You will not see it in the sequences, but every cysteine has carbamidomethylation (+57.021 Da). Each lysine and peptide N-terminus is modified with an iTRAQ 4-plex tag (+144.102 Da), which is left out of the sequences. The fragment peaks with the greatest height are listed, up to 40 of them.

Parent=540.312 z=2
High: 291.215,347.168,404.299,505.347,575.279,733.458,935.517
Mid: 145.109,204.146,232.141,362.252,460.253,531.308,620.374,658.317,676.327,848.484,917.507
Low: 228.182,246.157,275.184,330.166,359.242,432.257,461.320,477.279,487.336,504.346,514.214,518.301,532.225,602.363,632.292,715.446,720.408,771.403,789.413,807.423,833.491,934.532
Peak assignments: 291.215 y1 +K | 404.299 y2 +L | 505.347 y3 +T | 620.374 y4 +D | 733.458 y5 +L | 848.484 y6 +D | 232.141 b1 +S | 347.168 b2 +D | 460.253 b3 +L | 575.279 b4 +D | 676.327 b5 +T | 789.413 b6 +L | 487.336 y3-H2O | 602.363 y4-H2O | 715.446 y5-H2O | 658.317 b5-H2O | 771.403 b6-H2O | 204.146 a1 | 432.257 a3 | 531.308 prec-H2O^2 | 330.166 int(LDT) | 145.109 tag ion
Likeliest peptide: SDLDTLK - confident, 99%
Modified residues: only the fixed ones; Elemental formula: C41[13C]6H82N10[15N]2O16; Intensity explained: 75%; Neutral mass: 1078.609 Da

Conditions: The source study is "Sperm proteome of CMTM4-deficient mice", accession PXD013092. Organism: Mus musculus. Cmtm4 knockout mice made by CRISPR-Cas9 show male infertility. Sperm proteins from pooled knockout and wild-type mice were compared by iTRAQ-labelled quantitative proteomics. The sample: material: sperm; itraq mix: Cmtm4 knockout and wild type. enzyme=trypsin. Mass spectrometer: Q Exactive.